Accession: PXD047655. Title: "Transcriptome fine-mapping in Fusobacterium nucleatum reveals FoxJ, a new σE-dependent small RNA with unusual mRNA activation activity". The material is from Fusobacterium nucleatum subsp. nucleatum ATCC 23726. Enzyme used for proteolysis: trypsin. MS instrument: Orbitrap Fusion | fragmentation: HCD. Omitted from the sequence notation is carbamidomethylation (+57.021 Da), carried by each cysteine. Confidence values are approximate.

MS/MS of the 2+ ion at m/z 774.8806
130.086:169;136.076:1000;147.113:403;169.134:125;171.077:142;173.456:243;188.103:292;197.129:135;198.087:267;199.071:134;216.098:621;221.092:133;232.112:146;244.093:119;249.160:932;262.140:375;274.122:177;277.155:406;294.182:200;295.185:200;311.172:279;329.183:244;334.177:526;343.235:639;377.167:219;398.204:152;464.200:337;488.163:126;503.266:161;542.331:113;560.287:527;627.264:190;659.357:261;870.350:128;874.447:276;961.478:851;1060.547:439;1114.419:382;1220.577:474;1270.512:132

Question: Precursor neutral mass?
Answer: From (m/z − 1.00728) × 2 we get 1547.747 Da.

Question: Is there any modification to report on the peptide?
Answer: No.

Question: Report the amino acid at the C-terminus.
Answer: Lysine, symbol K.

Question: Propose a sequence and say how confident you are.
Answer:
  NTLCVSSQVGCPVK (confidence 0.99)

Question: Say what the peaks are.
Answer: y1-NH3 130.09, y1 147.11, internal-PV-CO 169.13, a2 188.10, internal-PV 197.13, b2-H2O 198.09, b2-NH3 199.07, b2 216.10, internal-LC 274.12, b3-H2O 311.17, b3 329.18, y3 343.24, y4 503.27, y5 560.29, y6 659.36, y8 874.45, y9 961.48, y10 1060.55, y11 1220.58

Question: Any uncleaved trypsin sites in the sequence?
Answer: There are none.